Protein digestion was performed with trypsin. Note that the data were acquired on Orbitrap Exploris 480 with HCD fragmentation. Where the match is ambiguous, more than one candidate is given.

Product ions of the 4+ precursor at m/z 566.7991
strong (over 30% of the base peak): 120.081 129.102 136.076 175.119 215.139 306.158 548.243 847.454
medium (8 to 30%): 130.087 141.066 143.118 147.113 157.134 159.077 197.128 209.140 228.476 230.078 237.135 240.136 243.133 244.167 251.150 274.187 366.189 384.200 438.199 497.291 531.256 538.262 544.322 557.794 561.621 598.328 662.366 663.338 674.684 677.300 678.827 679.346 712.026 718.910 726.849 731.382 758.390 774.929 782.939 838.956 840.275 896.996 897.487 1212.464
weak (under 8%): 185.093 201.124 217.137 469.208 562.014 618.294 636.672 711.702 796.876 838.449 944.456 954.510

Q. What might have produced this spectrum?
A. LENDVEQLKQTLQEQHRR (prob. 99%)

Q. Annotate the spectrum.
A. y1 = 175.119, a2 = 215.139, b2 = 243.133, y9²⁺ = 598.328, y15³⁺ = 636.672, y10²⁺ = 662.366, y16³⁺ = 674.684, y11²⁺ = 718.910, y12²⁺ = 782.939, y13-H2O²⁺ = 838.449, y13-NH3²⁺ = 838.956, y13²⁺ = 847.454, y14²⁺ = 896.996, y15²⁺ = 954.510

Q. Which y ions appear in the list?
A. y1, y9, y10, y11, y12, y13, y14, y15 and y16.

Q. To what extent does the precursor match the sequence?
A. The calculated m/z is 566.7990, so the error is +0.2 ppm.